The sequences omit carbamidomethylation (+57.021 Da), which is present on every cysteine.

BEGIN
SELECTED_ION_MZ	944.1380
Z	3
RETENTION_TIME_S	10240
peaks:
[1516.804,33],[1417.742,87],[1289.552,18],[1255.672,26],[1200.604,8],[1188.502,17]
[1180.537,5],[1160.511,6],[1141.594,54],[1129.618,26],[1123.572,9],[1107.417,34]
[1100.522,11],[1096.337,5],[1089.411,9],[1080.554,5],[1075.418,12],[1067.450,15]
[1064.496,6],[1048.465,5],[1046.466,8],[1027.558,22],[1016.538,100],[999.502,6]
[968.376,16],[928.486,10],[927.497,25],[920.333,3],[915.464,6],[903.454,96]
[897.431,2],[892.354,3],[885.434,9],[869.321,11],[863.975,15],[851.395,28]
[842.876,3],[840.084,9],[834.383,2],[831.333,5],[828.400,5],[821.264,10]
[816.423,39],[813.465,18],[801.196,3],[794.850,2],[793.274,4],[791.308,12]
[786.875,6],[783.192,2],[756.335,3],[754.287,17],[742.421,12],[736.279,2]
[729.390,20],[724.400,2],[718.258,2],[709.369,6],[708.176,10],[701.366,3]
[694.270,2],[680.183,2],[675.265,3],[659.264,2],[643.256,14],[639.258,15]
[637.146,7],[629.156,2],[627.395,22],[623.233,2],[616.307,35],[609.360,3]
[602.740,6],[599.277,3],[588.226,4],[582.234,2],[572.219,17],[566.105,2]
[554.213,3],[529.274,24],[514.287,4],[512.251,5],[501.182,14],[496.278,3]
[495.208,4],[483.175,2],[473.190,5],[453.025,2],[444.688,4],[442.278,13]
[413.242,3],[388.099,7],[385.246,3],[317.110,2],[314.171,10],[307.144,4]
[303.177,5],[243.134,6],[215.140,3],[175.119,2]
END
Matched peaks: 175.119 (y1 +R); 303.177 (y2 +Q); 529.274 (y4 +PE); 616.307 (y5 +S); 729.390 (y6 +L); 816.423 (y7 +S); 903.454 (y8 +S); 1016.538 (y9 +L); 1129.618 (y10 +I); 243.134 (b2 +LE); 314.171 (b3 +A); 413.242 (b4 +V); 514.287 (b5 +T); 1200.604 (b11); 786.875 (b14++ +EEN); 851.395 (b15++ +E); 512.251 (y4-NH3); 599.277 (y5-NH3); 496.278 (b5-H2O); 609.360 (b6-H2O); 842.876 (b15-NH3++); 215.140 (a2); 385.246 (a4)
Match: LEAVTIDNKSEEENEILSSLSPEQR [very strong, 99%]
Modifications: none | Precursor mass error: +1.5 ppm | Explained intensity: 36% | Backbone bonds with an ion: 15 of 24 | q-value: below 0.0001 | Observed mass: 2829.392 Da | Order taken from the database: L1-E2, I6-E11, E12-N14, P22-E23
Probable co-eluting peptide: GSGDPSSSSSSGNPLVYLDVDANGKPLGR, charge 3, m/z 945.12; its peaks: 317.110 (b4); 442.278 (y4); 588.226 (b7); 627.395 (y6); 927.497 (y9); 1107.417 (b13); 1141.594 (y11); 1417.742 (y13); 1516.804 (y14)

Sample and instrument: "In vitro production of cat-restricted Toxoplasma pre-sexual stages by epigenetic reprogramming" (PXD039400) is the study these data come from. The study covers Homo sapiens and Toxoplasma gondii RH. Experimental condition: strain: RH AP2XII-1 mAID / AP2XI-2 mAID; material: infected human foreskin fibroblast cells; genotype: AP2XII-1 and AP2XI-2 conditional double knockdown (auxin-inducible degron); treatment: indole-3-acetic acid (AP2 depletion); time: 48 h; medium: DMEM with 10% fetal bovine serum. The proteins underwent trypsin digestion. Measured on Q Exactive HF.